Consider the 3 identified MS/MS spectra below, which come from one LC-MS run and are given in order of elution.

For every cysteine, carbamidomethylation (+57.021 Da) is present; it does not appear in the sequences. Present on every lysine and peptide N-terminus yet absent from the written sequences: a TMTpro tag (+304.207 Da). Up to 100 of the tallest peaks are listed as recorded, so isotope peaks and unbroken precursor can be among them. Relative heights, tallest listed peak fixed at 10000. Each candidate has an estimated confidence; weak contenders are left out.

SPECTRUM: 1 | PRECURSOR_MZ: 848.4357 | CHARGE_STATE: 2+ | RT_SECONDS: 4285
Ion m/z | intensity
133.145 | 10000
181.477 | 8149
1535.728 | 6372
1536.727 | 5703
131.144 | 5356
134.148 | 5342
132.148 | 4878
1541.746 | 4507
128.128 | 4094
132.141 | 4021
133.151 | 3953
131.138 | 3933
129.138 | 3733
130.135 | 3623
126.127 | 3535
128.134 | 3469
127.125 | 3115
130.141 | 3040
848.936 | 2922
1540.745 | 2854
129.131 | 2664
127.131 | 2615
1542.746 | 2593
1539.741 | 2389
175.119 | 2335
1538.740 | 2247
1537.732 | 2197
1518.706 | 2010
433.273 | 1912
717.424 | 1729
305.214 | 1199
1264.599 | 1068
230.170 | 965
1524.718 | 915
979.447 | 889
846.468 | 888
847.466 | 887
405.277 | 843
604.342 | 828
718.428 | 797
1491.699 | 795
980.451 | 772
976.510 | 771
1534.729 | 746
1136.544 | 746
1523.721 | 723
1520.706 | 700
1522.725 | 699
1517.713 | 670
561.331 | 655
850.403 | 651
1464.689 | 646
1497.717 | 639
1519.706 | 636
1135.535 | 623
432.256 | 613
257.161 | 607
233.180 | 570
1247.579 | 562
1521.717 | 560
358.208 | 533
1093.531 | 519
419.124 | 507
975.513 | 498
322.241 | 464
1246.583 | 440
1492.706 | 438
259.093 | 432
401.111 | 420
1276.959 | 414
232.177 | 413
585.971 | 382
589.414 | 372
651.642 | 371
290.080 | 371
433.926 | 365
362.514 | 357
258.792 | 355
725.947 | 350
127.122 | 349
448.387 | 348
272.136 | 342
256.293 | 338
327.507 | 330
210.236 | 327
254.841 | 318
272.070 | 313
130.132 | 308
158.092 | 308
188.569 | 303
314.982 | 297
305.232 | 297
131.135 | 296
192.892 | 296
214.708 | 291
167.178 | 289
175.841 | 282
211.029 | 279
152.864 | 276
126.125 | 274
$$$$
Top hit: QQCEELATGTVR
Match confidence: confident, 99%
Not ruled out: none
Theoretical neutral mass: 1694.8582 Da | Precursor mass error: -0.8 ppm | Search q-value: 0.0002
Marked peaks: 175.119 y1, 432.256 y4, 604.342 y6, 717.424 y7, 846.468 y8, 975.513 y9, 1135.535 y10, 433.273 b1, 561.331 b2, 850.403 b4, 979.447 b5, 158.092 y1-NH3, 257.161 y2-NH3, 358.208 y3-NH3, 1247.579 b8-NH3, 405.277 a1, 401.111 int. CEE-H2O, 419.124 int. CEE, 305.214 cleaved tag, 126.125 tag reporter, 126.127 tag reporter, 127.122 tag reporter, 127.125 tag reporter, 127.131 tag reporter, 128.128 tag reporter, 128.134 tag reporter, 129.131 tag reporter, 129.138 tag reporter, 130.132 tag reporter, 130.135 tag reporter, 130.141 tag reporter, 131.135 tag reporter, 131.138 tag reporter, 131.144 tag reporter, 132.141 tag reporter, 132.148 tag reporter, 133.145 tag reporter, 133.151 tag reporter, 134.148 tag reporter, 718.428 y7 M+1, 847.466 y8 M+1, 980.451 b5 M+1, 1136.544 y10 M+1

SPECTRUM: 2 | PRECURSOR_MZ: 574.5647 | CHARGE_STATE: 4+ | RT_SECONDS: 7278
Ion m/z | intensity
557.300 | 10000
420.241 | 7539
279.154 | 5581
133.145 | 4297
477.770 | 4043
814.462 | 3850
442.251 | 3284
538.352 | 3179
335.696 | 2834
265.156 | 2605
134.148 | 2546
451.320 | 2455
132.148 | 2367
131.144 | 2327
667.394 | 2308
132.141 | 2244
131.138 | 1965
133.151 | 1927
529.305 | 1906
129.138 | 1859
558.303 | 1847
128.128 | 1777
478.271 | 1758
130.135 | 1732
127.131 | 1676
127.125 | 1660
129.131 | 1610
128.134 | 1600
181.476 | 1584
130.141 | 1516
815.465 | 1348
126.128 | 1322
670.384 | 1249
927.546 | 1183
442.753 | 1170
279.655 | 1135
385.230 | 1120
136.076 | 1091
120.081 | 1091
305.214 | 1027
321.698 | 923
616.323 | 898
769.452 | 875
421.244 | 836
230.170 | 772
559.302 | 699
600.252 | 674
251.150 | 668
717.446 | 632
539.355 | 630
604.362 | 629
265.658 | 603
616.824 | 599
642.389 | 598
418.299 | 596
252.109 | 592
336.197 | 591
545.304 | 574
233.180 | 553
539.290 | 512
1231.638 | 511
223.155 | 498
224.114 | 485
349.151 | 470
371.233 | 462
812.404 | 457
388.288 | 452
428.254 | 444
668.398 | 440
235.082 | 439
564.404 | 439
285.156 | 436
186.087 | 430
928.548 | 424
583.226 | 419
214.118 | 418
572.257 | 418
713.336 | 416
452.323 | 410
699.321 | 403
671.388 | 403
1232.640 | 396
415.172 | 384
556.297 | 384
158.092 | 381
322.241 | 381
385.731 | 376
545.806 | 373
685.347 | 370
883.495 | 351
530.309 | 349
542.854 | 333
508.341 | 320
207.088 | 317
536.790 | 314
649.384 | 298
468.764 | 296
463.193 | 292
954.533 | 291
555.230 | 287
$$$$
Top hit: DHLVNAYNHLFESK
Match confidence: confident, 99%
Not ruled out: none
Theoretical neutral mass: 2294.2305 Da | Precursor mass error: -0.3 ppm | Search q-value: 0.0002 | Source protein: Peptidyl-prolyl cis-trans isomerase FKBP3 (Fkbp3, Q62446) | Organism: Mus musculus
Marked peaks: 451.320 y1, 538.352 y2, 667.394 y3, 814.462 y4, 927.546 y5, 420.241 b1, 557.300 b2, 279.154 b2 2+, 670.384 b3, 335.696 b3 2+, 769.452 b4, 385.230 b4 2+, 883.495 b5, 442.251 b5 2+, 954.533 b6, 477.770 b6 2+, 1231.638 b8, 616.323 b8 2+, 649.384 y3-H2O, 539.290 b2-H2O, 468.764 b6-H2O 2+, 529.305 a2, 642.389 a3, 158.092 int. NA-CO, 186.087 int. NA, 214.118 int. VN, 223.155 int. HL-CO, 224.114 int. NH-CO, 251.150 int. HL, 252.109 int. NH, 285.156 int. VNA, 349.151 int. NAY, 415.172 int. YNH, 463.193 int. NAYN, 120.081 imm(F), 136.076 imm(Y), 305.214 cleaved tag, 126.128 tag reporter, 127.125 tag reporter, 127.131 tag reporter, 128.128 tag reporter, 128.134 tag reporter, 129.131 tag reporter, 129.138 tag reporter, 130.135 tag reporter, 130.141 tag reporter, 131.138 tag reporter, 131.144 tag reporter, 132.141 tag reporter, 132.148 tag reporter, 133.145 tag reporter, 133.151 tag reporter, 134.148 tag reporter, 279.655 b2 2+ M+1, 336.197 b3 2+ M+1, 385.731 b4 2+ M+1, 421.244 b1 M+1, 442.753 b5 2+ M+1, 452.323 y1 M+1, 478.271 b6 2+ M+1, 530.309 a2 M+1, 539.355 y2 M+1, 558.303 b2 M+1, 559.302 b2 M+2, 616.824 b8 2+ M+1, 668.398 y3 M+1, 671.388 b3 M+1, 815.465 y4 M+1, 928.548 y5 M+1, 1232.640 b8 M+1

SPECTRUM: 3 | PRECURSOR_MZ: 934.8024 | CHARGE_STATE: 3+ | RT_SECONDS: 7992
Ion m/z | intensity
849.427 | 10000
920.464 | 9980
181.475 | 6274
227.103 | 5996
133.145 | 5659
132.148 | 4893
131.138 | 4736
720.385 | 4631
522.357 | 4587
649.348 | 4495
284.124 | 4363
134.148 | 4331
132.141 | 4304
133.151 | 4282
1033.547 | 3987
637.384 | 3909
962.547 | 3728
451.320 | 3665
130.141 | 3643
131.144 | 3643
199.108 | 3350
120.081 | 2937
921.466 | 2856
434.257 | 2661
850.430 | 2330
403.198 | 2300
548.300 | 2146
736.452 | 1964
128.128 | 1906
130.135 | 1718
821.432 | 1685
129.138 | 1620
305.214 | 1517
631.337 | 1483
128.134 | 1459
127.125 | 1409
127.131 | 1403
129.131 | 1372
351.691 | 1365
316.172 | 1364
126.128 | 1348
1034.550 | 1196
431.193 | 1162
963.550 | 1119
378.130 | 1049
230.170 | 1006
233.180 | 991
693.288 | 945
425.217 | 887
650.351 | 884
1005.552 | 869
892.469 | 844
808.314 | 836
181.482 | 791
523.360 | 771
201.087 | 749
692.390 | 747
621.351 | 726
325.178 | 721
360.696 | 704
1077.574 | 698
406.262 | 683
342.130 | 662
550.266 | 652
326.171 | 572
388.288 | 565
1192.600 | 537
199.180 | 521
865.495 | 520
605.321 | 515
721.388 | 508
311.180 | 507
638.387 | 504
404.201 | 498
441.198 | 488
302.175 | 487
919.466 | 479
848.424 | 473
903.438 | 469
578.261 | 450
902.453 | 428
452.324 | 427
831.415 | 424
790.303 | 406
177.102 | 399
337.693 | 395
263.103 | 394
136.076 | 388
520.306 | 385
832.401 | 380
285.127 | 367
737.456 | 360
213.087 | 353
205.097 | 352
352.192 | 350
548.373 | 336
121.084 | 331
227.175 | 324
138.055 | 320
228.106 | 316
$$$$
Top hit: ENTAEALPEGFFDDPEVDAK
Match confidence: confident, 99%
Not ruled out: none
Theoretical neutral mass: 2801.3893 Da | Precursor mass error: -1.4 ppm | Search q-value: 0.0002
Marked peaks: 451.320 y1, 522.357 y2, 637.384 y3, 736.452 y4, 865.495 y5, 962.547 y6, 1077.574 y7, 1192.600 y8, 434.257 b1, 548.300 b2, 649.348 b3, 720.385 b4, 849.427 b5, 920.464 b6, 1033.547 b7, 631.337 b3-H2O, 831.415 b5-H2O, 832.401 b5-NH3, 902.453 b6-H2O, 903.438 b6-NH3, 406.262 a1, 520.306 a2, 621.351 a3, 692.390 a4, 821.432 a5, 892.469 a6, 1005.552 a7, 177.102 int. GF-CO, 199.108 int. PE-CO, 201.087 int. AE, 205.097 int. GF, 213.087 int. DP, 227.103 int. PE, 263.103 int. FD, 284.124 int. PEG, 326.171 int. PEV, 342.130 int. DPE, 378.130 int. FDD, 431.193 int. PEGF, 441.198 int. DPEV, 578.261 int. PEGFF, 693.288 int. PEGFFD, 120.081 imm(F), 305.214 cleaved tag, 126.128 tag reporter, 127.125 tag reporter, 127.131 tag reporter, 128.128 tag reporter, 128.134 tag reporter, 129.131 tag reporter, 129.138 tag reporter, 130.135 tag reporter, 130.141 tag reporter, 131.138 tag reporter, 131.144 tag reporter, 132.141 tag reporter, 132.148 tag reporter, 133.145 tag reporter, 133.151 tag reporter, 134.148 tag reporter, 121.084 imm(F) M+1, 228.106 int. PE M+1, 285.127 int. PEG M+1, 452.324 y1 M+1, 523.360 y2 M+1, 638.387 y3 M+1, 650.351 b3 M+1, 721.388 b4 M+1, 737.456 y4 M+1, 850.430 b5 M+1, 921.466 b6 M+1, 963.550 y6 M+1, 1034.550 b7 M+1

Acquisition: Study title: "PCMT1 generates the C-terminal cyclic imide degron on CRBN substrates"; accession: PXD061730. Species listed for the study: Homo sapiens and Mus musculus. Recorded for this sample: run type: fraction series; material: hippocampus; tmt channels: wild type and Crbn knockout mice (4 each); fraction: 10. The proteins were cleaved with trypsin. The instrument in this experiment was Orbitrap Eclipse; ions were fragmented by HCD.